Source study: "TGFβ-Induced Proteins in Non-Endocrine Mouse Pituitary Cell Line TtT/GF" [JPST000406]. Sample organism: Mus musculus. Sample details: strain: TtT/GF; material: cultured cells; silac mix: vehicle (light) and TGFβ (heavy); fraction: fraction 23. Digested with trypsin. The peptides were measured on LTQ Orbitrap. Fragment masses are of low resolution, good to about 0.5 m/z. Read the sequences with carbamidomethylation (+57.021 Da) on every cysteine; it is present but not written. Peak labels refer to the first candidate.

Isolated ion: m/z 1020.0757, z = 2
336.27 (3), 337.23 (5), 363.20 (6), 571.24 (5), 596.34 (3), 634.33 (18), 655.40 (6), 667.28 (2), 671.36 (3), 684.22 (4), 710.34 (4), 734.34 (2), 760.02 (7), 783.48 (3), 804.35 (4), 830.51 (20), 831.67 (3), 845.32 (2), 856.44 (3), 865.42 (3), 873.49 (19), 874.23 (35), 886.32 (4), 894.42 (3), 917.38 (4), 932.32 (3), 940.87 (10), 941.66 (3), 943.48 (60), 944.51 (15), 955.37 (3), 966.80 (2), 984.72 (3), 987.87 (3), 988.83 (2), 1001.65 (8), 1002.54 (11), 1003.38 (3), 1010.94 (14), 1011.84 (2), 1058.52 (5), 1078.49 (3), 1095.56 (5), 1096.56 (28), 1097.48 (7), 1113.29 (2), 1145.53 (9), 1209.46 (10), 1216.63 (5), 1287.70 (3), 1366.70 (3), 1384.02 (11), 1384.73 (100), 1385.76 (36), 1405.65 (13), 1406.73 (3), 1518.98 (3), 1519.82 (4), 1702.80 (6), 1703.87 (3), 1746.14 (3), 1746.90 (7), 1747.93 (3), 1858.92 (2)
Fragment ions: {"y14": 1384.73, "y9": 943.48, "y14 iso1": 1385.76, "y17++": 874.23, "b11": 1096.56, "y8": 830.51, "y6": 634.33, "y9 iso1": 944.51, "parent-H2O++": 1010.94, "b14": 1405.65, "b12": 1209.46, "y18++": 940.87, "y11": 1145.53, "y17": 1746.90, "b11 iso1": 1097.48, "y15++": 760.02, "b17": 1702.80, "b6": 655.40, "y3": 337.23, "y12": 1216.63, "y10": 1058.52, "b11-H2O": 1078.49, "b17 iso1": 1703.87, "y13": 1287.70, "b14 iso1": 1406.73, "y8 iso1": 831.67, "y14-H2O": 1366.70, "b9": 894.42, "y17 iso1": 1747.93, "y19++": 984.72, "b19": 1858.92, "b7-H2O": 734.34}
Likeliest peptide: ASK(+6)PMK(+6)PAASDLPVPAEGVR(+6) (0.99)
Modified residues: a heavy SILAC label on K3, a heavy SILAC label on K6 and a heavy SILAC label on R20
Calculated mass: 2038.1379 Da
Share of listed intensity explained: 76%
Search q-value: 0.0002
Species: Mus musculus
Precursor neutral mass: 2038.137 Da